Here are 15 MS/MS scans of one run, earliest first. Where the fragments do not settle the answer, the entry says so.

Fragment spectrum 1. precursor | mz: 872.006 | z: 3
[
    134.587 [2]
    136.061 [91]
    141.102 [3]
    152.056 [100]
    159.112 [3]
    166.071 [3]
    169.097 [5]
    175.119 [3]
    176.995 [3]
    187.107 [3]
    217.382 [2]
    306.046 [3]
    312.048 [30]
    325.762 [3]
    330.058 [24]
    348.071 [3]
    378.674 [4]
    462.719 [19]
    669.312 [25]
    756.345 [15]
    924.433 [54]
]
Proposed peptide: VSTGDTSPC[+57.0215]GTEEDSS[+79.9663]PASPMHER (0.25) or VSTGDTS[+79.9663]PC[+57.0215]GTEEDSSPASPMHER (0.20)
The site of the modification is ambiguous.
Annotation, assuming the first:
159.112: a_2
169.097: b_2-H2O
175.119: y_1
187.107: b_2
378.674: y_6²⁺
462.719: y_8²⁺
669.312: y_5
756.345: y_6
924.433: y_8

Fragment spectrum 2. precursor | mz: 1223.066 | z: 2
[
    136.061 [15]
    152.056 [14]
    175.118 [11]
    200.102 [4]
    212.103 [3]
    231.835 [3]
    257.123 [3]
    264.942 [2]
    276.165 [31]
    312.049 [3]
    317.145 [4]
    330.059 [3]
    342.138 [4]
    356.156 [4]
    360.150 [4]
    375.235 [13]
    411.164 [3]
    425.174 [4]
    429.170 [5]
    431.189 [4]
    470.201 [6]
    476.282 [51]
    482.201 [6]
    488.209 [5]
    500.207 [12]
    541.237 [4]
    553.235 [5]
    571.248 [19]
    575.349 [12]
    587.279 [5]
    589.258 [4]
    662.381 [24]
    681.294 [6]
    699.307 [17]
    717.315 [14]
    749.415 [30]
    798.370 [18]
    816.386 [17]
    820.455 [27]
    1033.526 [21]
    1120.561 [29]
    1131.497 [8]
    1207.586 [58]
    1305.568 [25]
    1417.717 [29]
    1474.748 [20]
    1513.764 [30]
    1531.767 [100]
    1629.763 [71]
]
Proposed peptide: ASASGSGAQVGGPISSGSS[+79.9663]ASSVTVTR (0.70) or ASASGSGAQVGGPISSGS[+79.9663]SASSVTVTR (0.30)
The site of the modification is ambiguous.
Annotation, assuming the first:
175.118: y_1
200.102: int AQ
212.103: b_3-H2O
257.123: int GAQ
276.165: y_2
317.145: b_4
356.156: b_5-H2O
375.235: y_3
476.282: y_4
500.207: b_7-H2O
571.248: b_8-H2O
575.349: y_5
589.258: b_8
662.381: y_6
699.307: b_9-H2O
717.315: b_9
749.415: y_7
798.370: b_10-H2O
816.386: b_10
820.455: y_8
1033.526: y_11-H3PO4
1120.561: y_12-H3PO4
1131.497: y_11
1207.586: y_13-H3PO4
1305.568: y_13
1417.717: y_15-H3PO4
1474.748: y_16-H3PO4
1531.767: y_17-H3PO4
1629.763: y_17

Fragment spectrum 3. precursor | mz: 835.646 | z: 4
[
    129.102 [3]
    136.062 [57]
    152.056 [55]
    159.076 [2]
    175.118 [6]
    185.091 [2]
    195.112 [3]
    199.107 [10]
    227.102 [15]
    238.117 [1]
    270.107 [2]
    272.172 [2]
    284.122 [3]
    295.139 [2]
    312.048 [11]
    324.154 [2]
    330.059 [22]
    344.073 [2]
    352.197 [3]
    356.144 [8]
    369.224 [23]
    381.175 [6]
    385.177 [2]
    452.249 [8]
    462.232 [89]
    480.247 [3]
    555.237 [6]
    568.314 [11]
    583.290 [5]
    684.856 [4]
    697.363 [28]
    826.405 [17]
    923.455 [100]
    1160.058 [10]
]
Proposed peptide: GTEPS[+79.9663]PGGTPQPSRPVSPAGPPEGVPEEAQPPR (0.35) or GTEPSPGGTPQPSRPVS[+79.9663]PAGPPEGVPEEAQPPR (0.35) or GTEPSPGGT[+79.9663]PQPSRPVSPAGPPEGVPEEAQPPR (0.15) or GTEPSPGGTPQPS[+79.9663]RPVSPAGPPEGVPEEAQPPR (0.05)
The site of the modification is ambiguous.
Annotation, assuming the first:
159.076: b_2
175.118: y_1
185.091: int PS
195.112: int PP
199.107: int TP
227.102: int EP
270.107: b_3-H2O
272.172: y_2
284.122: int PEG
324.154: int PPE
352.197: y_3-NH3
356.144: int PEE
369.224: y_3
381.175: int GPPE
452.249: int PVSPA
462.232: y_8²⁺
480.247: int PPEGV
555.237: int PEEAQ
568.314: y_5
697.363: y_6
826.405: y_7
923.455: y_8

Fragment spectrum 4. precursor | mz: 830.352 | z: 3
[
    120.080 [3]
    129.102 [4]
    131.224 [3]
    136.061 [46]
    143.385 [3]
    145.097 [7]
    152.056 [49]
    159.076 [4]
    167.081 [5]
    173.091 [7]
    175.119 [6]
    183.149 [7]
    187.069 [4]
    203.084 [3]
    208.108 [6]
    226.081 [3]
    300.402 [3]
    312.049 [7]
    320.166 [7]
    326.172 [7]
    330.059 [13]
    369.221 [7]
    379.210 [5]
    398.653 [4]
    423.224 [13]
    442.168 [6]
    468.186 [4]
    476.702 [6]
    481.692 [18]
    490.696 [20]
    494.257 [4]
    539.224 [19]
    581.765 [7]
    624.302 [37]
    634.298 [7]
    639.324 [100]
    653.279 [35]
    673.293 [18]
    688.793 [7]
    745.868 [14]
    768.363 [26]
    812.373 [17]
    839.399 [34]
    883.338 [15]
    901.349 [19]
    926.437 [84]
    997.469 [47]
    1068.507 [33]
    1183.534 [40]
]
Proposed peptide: TATC[+57.0215]HSSSS[+79.9663]PPIDAASAEPYGFR (0.40) or TATC[+57.0215]HS[+79.9663]SSSPPIDAASAEPYGFR (0.15) or TATC[+57.0215]HSS[+79.9663]SSPPIDAASAEPYGFR (0.15) or TATC[+57.0215]HSSS[+79.9663]SPPIDAASAEPYGFR (0.15)
The site of the modification is ambiguous.
Annotation, assuming the first:
120.080: imm. F
145.097: a_2
159.076: int AS
173.091: b_2
175.119: y_1
187.069: int DA
320.166: y_5²⁺
326.172: int PID
379.210: y_3
423.224: int PPID
494.257: int PPIDA
639.324: y_5
745.868: y_14²⁺
768.363: y_6
839.399: y_7
901.349: b_9-H3PO4
926.437: y_8
997.469: y_9
1068.507: y_10
1183.534: y_11

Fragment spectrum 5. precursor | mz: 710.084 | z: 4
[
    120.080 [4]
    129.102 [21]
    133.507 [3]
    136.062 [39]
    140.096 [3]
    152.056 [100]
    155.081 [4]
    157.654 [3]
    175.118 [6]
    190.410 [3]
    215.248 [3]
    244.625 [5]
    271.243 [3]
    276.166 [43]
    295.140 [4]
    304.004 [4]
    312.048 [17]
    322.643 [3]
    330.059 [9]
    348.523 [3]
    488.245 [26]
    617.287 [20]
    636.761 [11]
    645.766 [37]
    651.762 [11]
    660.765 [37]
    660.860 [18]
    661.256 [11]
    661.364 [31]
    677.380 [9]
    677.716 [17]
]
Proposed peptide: KLGPGRPLPTFPTSEC[+57.0215]TS[+79.9663]DVEPDTR (0.20) or KLGPGRPLPTFPTS[+79.9663]EC[+57.0215]TSDVEPDTR (0.10) or KLGPGRPLPT[+79.9663]FPTSEC[+57.0215]TSDVEPDTR (0.10) or KLGPGRPLPTFPTSEC[+57.0215]T[+79.9663]SDVEPDTR (0.10)
The site of the modification is ambiguous.
Annotation, assuming the first:
120.080: imm. F
175.118: y_1
244.625: y_4²⁺
276.166: y_2
488.245: y_4
617.287: y_5
645.766: y_11-H3PO4²⁺

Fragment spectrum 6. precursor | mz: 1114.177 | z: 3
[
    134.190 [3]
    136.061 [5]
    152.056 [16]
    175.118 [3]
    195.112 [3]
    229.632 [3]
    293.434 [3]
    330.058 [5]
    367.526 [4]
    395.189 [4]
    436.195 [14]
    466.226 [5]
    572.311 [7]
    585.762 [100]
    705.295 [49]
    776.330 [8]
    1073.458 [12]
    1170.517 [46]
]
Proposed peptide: TLSGGRPGAGPELELGTAGS[+79.9663]PGGAPPEAAPGDC[+57.0215]TR (0.50) or TLSGGRPGAGPELELGT[+79.9663]AGSPGGAPPEAAPGDC[+57.0215]TR (0.05)
The site of the modification is ambiguous.
Annotation, assuming the first:
175.118: y_1
195.112: int PP
395.189: int APPE
436.195: y_3
466.226: int PPEAA
572.311: b_6
585.762: y_11²⁺
705.295: y_6
776.330: y_7
1073.458: y_10
1170.517: y_11

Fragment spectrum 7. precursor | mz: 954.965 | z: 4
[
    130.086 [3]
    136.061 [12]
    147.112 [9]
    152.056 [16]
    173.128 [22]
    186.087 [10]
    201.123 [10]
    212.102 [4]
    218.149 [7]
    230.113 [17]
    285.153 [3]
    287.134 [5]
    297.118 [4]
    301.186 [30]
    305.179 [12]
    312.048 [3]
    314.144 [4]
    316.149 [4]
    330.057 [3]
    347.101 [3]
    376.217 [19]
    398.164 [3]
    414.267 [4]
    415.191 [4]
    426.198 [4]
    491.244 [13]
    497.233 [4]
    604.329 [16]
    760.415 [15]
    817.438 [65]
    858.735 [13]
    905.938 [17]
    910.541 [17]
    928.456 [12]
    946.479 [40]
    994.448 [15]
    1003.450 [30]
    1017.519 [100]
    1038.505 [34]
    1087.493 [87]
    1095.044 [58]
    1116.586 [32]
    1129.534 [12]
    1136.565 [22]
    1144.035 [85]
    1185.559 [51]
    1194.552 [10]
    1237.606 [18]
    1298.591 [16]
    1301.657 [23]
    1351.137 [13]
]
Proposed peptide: SLDGAAAVDSADRS[+79.9663]PRPTSAPAITQGQVAEGGVLDASAK (0.65) or SLDGAAAVDS[+79.9663]ADRSPRPTSAPAITQGQVAEGGVLDASAK (0.15) or SLDGAAAVDSADRSPRPTS[+79.9663]APAITQGQVAEGGVLDASAK (0.10) or SLDGAAAVDSADRSPRPT[+79.9663]SAPAITQGQVAEGGVLDASAK (0.10)
The site of the modification is ambiguous.
Annotation, assuming the first:
130.086: y_1-NH3
147.112: y_1
173.128: a_2
186.087: int QG
201.123: b_2
212.102: int TQ-H2O
218.149: y_2
230.113: int TQ
285.153: int GQV
287.134: int TQG
305.179: y_3
314.144: int QGQ
316.149: b_3
376.217: y_4
415.191: int TQGQ
426.198: b_5-H2O
491.244: y_5
497.233: b_6-H2O
604.329: y_6
760.415: y_8
817.438: y_9
946.479: y_10
994.448: b_20-H2O²⁺
1003.450: b_20²⁺
1017.519: y_11
1038.505: b_22-H3PO4²⁺
1087.493: b_22²⁺
1095.044: b_23-H3PO4²⁺
1116.586: y_12
1144.035: b_23²⁺
1185.559: b_24-H2O²⁺
1194.552: b_24²⁺
1298.591: b_14-H3PO4
1301.657: y_14
1351.137: b_27²⁺

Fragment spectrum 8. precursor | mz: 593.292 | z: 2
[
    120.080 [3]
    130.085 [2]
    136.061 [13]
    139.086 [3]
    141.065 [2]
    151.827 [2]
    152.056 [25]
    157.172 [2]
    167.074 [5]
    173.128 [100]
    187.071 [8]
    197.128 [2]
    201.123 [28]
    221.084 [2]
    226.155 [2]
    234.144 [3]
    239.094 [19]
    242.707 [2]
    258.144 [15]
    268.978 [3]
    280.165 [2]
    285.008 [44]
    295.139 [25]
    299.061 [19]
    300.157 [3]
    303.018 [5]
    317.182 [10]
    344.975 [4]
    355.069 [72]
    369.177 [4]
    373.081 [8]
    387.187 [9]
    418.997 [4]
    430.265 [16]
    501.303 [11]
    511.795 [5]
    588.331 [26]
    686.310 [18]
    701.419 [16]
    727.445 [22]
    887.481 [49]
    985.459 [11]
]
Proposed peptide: SLGEISALT[+79.9663]SK (0.85) or SLGEISALTS[+79.9663]K (0.15)
The site of the modification is ambiguous.
Annotation, assuming the first:
130.085: y_1-NH3
173.128: a_2
187.071: int GE
201.123: b_2
234.144: y_2
258.144: b_3
300.157: int LGE
317.182: y_3-H3PO4
369.177: b_4-H2O
387.187: b_4
430.265: y_4-H3PO4
501.303: y_5-H3PO4
588.331: y_6-H3PO4
686.310: y_6
701.419: y_7-H3PO4
887.481: y_9-H3PO4
985.459: y_9

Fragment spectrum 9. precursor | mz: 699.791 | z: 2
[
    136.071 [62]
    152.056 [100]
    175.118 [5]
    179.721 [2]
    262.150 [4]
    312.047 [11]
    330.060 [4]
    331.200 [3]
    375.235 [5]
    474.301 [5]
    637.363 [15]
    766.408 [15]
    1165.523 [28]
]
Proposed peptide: YS[+79.9663]GNMEYVISR (0.75) or Y[+79.9663]SGNMEYVISR (0.25)
The site of the modification is ambiguous.
Annotation, assuming the first:
175.118: y_1
262.150: y_2
375.235: y_3
474.301: y_4
637.363: y_5
766.408: y_6

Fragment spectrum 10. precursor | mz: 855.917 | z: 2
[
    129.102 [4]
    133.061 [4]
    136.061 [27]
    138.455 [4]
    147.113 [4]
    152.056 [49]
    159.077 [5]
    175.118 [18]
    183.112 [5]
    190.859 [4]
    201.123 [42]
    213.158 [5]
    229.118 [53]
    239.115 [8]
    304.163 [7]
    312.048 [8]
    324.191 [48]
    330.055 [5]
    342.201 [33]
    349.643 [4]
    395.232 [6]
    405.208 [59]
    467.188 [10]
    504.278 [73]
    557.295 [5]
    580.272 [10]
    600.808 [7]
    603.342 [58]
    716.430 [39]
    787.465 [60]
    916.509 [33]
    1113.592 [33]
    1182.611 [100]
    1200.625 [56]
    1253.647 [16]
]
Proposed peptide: EVLASS[+79.9663]QEALVVTER (0.98)
Annotation:
159.077: int AS
175.118: y_1
201.123: a_2
213.158: int VL
229.118: b_2
304.163: y_2
324.191: b_3-H2O
342.201: b_3
395.232: b_4-H2O
405.208: y_3
504.278: y_4
557.295: y_10-H3PO4²⁺
600.808: y_11-H3PO4²⁺
603.342: y_5
716.430: y_6
787.465: y_7
916.509: y_8
1113.592: y_10-H3PO4
1200.625: y_11-H3PO4

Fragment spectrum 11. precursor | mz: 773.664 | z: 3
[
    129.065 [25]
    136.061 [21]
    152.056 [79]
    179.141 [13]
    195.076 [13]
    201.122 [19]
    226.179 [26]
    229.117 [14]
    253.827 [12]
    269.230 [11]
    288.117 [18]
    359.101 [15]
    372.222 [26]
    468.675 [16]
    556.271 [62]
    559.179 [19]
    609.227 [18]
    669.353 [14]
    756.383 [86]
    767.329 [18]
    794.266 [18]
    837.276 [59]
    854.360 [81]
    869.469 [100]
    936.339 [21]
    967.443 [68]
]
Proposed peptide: EC[+57.0215]SEAMEVETSVISIDS[+79.9663]PQK (0.90)
Annotation:
201.122: int IS
229.117: int EV
288.117: int SEA
359.101: b_3-H2O
372.222: y_3
556.271: y_5-H3PO4
559.179: b_5-H2O
669.353: y_6-H3PO4
756.383: y_7-H3PO4
767.329: y_6
837.276: b_7
854.360: y_7
869.469: y_8-H3PO4
936.339: b_8
967.443: y_8

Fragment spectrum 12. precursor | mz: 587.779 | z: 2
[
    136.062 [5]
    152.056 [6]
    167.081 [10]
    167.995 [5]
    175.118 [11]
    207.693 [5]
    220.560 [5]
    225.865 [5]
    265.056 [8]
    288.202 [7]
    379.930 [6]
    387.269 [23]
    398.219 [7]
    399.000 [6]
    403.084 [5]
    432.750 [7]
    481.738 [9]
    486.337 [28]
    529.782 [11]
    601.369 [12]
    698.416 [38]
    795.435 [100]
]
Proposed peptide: [-17.0265]-QTPS[+79.9663]PDVVLR (0.95)
Annotation:
175.118: y_1
265.056: int PS[+79.9663]
288.202: y_2
387.269: y_3
432.750: y_8-H3PO4²⁺
481.738: y_8²⁺
486.337: y_4
601.369: y_5
698.416: y_6

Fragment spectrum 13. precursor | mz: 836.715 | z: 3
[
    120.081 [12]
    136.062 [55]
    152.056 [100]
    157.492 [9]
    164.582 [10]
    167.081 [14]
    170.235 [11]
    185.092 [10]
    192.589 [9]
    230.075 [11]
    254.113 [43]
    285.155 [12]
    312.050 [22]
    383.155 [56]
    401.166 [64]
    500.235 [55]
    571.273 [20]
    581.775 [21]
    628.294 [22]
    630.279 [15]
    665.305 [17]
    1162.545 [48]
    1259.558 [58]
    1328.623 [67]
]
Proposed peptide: [+42.0106]-AASEVAGVVANAPS[+79.9663]PPESSSLC[+57.0215]ASK (0.90)
Annotation:
167.081: b_2-H2O
185.092: b_2
254.113: b_3-H2O
285.155: int VAN
383.155: b_4-H2O
401.166: b_4
500.235: b_5
571.273: b_6
581.775: y_11²⁺
628.294: b_7
1162.545: y_11
1328.623: y_13-H3PO4

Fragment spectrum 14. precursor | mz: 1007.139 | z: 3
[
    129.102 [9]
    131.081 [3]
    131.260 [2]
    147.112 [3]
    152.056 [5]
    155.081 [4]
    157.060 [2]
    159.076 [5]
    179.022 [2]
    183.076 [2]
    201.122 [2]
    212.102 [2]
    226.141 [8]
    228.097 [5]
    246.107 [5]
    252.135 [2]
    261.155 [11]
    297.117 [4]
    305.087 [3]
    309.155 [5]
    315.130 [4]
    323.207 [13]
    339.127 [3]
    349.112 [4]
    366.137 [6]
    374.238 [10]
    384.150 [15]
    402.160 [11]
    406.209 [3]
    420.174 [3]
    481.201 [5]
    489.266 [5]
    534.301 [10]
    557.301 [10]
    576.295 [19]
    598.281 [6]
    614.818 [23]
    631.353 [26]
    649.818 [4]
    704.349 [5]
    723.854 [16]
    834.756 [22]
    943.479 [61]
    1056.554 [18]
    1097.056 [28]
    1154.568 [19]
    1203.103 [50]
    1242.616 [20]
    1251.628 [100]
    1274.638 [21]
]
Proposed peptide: TGSSSPPGGPPKPGSQLDSMLGS[+79.9663]LQSDLNK (0.90)
Annotation:
129.102: y_1-H2O
131.081: y_2²⁺
147.112: y_1
155.081: int PG
159.076: b_2
212.102: int PGG
228.097: b_3-H2O
246.107: b_3
252.135: int PPG
261.155: y_2
309.155: int PPGG
315.130: b_4-H2O
323.207: int PPK
374.238: y_3
402.160: b_5-H2O
406.209: int PPGGP
420.174: b_5
489.266: y_4
534.301: int PGGPPK
576.295: y_5
598.281: int PGSQLD
704.349: y_6
943.479: y_9-H3PO4
1056.554: y_10-H3PO4
1203.103: y_24-H3PO4²⁺
1251.628: y_25-H3PO4²⁺
1274.638: y_12-H3PO4

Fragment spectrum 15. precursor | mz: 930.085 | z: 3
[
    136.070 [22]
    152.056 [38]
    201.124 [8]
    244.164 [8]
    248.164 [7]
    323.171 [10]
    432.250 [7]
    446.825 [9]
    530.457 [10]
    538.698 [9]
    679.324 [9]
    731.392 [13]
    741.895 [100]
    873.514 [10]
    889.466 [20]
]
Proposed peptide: DIYPY[+79.9663]SDGEWPPQASLSAGELTSPK (0.30) or DIY[+79.9663]PYSDGEWPPQASLSAGELTSPK (0.20) or DIYPYS[+79.9663]DGEWPPQASLSAGELTSPK (0.05)
The site of the modification is ambiguous.
Annotation, assuming the first:
201.124: a_2
244.164: y_2
323.171: int PPQ
432.250: y_4
731.392: y_7
741.895: y_15²⁺
889.466: y_9

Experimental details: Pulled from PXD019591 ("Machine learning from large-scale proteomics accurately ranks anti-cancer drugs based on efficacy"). Sample source (organism): Homo sapiens. The sample: material: cancer cell line. Digestion of the proteins employed trypsin. Measurements were performed with Q Exactive Plus as the instrument.